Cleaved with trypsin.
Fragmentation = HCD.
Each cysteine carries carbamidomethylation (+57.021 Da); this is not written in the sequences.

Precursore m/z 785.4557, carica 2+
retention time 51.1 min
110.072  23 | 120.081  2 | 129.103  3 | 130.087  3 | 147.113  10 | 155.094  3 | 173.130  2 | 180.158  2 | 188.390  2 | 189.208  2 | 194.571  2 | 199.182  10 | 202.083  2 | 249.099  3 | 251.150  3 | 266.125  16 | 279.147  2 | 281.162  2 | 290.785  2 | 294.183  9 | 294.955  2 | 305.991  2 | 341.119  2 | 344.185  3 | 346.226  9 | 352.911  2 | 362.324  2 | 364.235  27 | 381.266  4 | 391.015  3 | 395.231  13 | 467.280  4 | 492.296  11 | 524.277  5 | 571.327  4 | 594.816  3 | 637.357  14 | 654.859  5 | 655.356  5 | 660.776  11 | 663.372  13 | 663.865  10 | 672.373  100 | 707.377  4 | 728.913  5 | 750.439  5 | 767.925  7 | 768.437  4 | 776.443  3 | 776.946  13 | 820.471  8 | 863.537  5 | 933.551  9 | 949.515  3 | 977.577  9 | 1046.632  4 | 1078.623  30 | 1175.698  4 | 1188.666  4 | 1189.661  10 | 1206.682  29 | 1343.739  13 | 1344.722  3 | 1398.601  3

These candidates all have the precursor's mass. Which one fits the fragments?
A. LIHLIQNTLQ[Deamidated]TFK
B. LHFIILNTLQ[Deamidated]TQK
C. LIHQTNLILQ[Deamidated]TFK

C fits best.

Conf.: 99%
Fragment matches: imm(H) at 110.072, imm(F) at 120.081, y1-H2O at 129.103, y1-NH3 at 130.087, y1 at 147.113, a2 at 199.182, int. IH at 251.150, int. HQ at 266.125, y2 at 294.183, int. LQ[Deamidated]T at 344.185, b3-H2O at 346.226, b3 at 364.235, y3 at 395.231, b8(2+) at 467.280, b4 at 492.296, y4 at 524.277, y5 at 637.357, y11-H2O(2+) at 663.372, y11-NH3(2+) at 663.865, y11(2+) at 672.373, b6 at 707.377, y12(2+) at 728.913, y6 at 750.439, precursor-H2O(2+) at 776.443, precursor-NH3(2+) at 776.946, b7 at 820.471, y7 at 863.537, b8 at 933.551, y8 at 977.577, b9 at 1046.632, y9 at 1078.623, b10 at 1175.698, y10-H2O at 1188.666, y10-NH3 at 1189.661, y10 at 1206.682, y11 at 1343.739